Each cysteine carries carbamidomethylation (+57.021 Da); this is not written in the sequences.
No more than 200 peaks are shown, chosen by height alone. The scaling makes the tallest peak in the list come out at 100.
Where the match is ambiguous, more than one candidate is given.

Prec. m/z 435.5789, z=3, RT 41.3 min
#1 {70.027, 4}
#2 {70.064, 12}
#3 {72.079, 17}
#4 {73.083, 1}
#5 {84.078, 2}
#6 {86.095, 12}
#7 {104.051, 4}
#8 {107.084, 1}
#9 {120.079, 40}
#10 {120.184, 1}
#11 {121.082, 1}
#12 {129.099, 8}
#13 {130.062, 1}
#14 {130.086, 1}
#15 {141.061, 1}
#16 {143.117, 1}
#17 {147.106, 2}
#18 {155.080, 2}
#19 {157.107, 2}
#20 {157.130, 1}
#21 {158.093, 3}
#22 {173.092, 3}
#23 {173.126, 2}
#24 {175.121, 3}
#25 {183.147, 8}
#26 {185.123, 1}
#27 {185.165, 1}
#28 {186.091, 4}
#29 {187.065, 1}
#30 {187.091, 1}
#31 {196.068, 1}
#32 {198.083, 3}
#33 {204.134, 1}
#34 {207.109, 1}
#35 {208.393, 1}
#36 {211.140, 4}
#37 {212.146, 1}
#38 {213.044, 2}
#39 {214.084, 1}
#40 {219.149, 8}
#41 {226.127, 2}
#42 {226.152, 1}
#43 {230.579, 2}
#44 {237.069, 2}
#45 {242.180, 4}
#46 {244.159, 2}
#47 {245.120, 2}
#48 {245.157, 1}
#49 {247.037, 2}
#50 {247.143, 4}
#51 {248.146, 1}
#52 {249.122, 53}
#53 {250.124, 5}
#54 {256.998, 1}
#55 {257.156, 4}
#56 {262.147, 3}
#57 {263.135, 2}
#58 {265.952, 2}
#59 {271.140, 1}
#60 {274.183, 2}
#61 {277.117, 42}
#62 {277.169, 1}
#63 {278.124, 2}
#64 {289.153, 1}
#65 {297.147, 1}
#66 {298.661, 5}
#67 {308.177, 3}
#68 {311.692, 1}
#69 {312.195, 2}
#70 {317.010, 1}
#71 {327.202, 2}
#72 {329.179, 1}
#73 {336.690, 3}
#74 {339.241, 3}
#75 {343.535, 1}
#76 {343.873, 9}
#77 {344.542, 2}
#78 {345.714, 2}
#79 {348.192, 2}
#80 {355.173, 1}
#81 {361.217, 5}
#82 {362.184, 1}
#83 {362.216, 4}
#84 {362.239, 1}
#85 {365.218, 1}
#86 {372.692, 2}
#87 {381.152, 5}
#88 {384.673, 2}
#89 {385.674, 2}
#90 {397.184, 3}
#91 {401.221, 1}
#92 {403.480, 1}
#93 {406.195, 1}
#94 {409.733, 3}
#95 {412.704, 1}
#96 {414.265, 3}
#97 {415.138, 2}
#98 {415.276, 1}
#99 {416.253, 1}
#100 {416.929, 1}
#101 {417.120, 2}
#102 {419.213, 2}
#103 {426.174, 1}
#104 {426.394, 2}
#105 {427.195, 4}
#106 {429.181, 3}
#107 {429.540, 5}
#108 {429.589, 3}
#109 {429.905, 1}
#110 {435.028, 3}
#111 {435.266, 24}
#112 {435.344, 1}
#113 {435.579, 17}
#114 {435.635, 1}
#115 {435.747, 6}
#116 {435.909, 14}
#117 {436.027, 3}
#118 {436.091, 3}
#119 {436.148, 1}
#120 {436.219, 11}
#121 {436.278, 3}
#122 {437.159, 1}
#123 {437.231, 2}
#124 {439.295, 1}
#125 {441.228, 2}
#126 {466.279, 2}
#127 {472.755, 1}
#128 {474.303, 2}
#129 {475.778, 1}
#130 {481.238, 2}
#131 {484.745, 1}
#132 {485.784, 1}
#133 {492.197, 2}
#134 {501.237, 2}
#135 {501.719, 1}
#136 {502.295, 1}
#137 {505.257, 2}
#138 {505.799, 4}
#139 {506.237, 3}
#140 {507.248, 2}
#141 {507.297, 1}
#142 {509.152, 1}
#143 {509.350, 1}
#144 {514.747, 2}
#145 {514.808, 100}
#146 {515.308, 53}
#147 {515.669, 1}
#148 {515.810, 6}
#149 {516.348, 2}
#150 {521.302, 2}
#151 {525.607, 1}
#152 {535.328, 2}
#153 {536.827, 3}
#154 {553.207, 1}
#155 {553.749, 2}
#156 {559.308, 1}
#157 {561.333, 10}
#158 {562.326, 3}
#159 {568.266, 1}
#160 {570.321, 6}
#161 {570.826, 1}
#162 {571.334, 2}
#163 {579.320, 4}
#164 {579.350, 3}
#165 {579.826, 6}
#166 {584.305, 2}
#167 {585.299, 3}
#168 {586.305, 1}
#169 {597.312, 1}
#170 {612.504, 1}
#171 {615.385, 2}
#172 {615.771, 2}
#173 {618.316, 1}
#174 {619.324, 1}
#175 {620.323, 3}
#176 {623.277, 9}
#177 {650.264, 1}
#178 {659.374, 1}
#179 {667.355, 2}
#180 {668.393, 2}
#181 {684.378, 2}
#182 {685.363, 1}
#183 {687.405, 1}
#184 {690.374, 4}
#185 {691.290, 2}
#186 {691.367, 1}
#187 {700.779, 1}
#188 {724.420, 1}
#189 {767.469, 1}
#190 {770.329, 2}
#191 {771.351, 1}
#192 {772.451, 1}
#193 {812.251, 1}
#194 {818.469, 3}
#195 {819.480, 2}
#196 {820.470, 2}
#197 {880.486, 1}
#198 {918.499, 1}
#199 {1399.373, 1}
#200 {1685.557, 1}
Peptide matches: {"FEPIKESIVSR": "99%"}
Molecular formula: C59H97N15O18
Calculated monoisotopic mass: 1303.7136 Da
Mass error: +1.0 ppm
Explained intensity: 55%
Cleavages seen: 10 of 10
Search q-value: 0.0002
Observed mass: 1303.715 Da
Peak assignments: immonium P (70.064) | immonium V (72.079) | immonium V isotope (73.083) | immonium L/I (86.095) | immonium F (120.079) | immonium F isotope (121.082) | y_1-H2O (157.107) | y_1-NH3 (158.093) | y_1 (175.121) | y_2-NH3 (245.120) | a_2 (249.122) | a_2 isotope (250.124) | y_2 (262.147) | b_2 (277.117) | b_5++ (308.177) | y_6-H2O++ (336.690) | y_3 (361.217) | y_7-NH3++ (401.221) | y_7++ (409.733) | prec-NH3+++ (429.905) | prec+++ (435.579) | prec+++ isotope (435.909) | y_8++ (466.279) | b_8++ (472.755) | y_4 (474.303) | y_9-H2O++ (505.799) | y_9++ (514.808) | y_9++ isotope (515.308) | y_9++ 2nd isotope (515.810) | y_5 (561.333) | y_10-H2O++ (570.321) | y_10-H2O++ isotope (570.826) | y_10++ (579.320) | y_10++ isotope (579.826) | PIKESI internal (668.393) | y_6 (690.374) | y_7 (818.469)

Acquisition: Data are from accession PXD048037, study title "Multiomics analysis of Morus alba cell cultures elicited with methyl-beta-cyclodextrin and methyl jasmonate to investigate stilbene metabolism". organism=Morus alba. Sample details: material: suspension culture cells; extract: total protein, phenol extraction, tryptic digest. Peptides were produced with trypsin as the protease. The fragmentation method was CID, and the measurements were made on 6550 iFunnel Q-TOF LC/MS.